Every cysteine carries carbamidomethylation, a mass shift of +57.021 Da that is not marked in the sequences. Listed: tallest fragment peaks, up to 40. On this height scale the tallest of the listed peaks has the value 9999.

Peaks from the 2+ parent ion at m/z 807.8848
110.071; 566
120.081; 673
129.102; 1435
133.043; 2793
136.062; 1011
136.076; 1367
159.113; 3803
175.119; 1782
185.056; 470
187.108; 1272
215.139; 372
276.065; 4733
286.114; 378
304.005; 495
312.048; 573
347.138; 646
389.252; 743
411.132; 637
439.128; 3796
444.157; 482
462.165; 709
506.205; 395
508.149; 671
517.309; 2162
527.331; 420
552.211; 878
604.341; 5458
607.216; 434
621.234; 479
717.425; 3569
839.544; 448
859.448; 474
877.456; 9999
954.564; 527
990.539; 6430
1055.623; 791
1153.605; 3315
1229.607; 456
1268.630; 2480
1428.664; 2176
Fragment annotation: y8 877.46, y9 990.54, y6 604.34, CD internal 276.07, a2 159.11, CDY internal 439.13, y7 717.43, y10 1153.61, immonium C(cam) 133.04, y11 1268.63, y12 1428.66, y5 517.31, y1 175.12, immonium Y 136.08, b2 187.11, CDYL internal 552.21, y3 389.25, b4 462.17, b3 347.14, b4-H2O 444.16, y8-H2O 859.45, b5-H2O 607.22, TL internal 215.14
Best hit: SVCDYLCISGATLR
Posterior probability: 99%
Modifications: only the fixed ones; Molecular formula: C67H111N19O23S2; Calculated mass: 1613.7542 Da; Error: +0.5 ppm; Explained intensity: 85%; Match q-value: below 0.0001; From protein: Riboflavin biosynthesis protein (ribD, A0AAI8MLU3); Position in protein: 208-221; Organism: Helicobacter cinaedi; Stretches of unproven order: S1-V2, G10-A11, T12-L13

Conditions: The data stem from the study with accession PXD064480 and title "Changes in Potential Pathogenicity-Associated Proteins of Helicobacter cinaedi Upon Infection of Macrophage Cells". Taxonomy: Helicobacter cinaedi CCUG 18818 = ATCC BAA-847. Sample conditions: strain: ATCC BAA-847. The sample was digested using trypsin. Tandem mass spectra were obtained on Q Exactive HF.